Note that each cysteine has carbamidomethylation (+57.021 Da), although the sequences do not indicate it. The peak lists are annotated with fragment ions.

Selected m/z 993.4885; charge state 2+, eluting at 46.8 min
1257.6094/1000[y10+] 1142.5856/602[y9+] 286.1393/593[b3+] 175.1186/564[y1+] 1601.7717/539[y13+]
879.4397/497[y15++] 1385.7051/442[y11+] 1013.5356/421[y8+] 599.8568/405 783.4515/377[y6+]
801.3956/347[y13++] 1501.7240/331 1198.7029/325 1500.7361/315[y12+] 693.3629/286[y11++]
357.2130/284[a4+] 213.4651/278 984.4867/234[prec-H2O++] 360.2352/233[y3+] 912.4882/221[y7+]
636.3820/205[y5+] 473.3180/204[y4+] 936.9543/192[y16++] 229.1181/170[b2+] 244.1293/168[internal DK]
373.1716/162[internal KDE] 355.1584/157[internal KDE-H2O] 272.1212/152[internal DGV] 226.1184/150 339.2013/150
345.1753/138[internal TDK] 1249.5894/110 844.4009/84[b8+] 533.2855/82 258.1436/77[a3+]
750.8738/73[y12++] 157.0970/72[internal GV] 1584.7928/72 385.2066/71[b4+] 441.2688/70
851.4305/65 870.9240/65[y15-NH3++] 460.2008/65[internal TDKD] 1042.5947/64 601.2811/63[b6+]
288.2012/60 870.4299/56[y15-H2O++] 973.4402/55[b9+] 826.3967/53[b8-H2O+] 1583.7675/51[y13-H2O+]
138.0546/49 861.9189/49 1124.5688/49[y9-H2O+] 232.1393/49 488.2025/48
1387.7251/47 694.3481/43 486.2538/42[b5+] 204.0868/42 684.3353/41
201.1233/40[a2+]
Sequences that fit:
* IDGVTDKDETEFYLGKR, probability 0.90
PTMs: none
Share of listed intensity explained: 79%
From protein: Large ribosomal subunit protein eL33 (DPMN_140198, A0A9D4G7Q7)
Protein positions: 43-59
Observed mass: 1984.962 Da

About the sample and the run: The sample was obtained from Dreissena polymorpha. Digestion enzyme: trypsin. The experiment used Q Exactive as its mass spectrometer.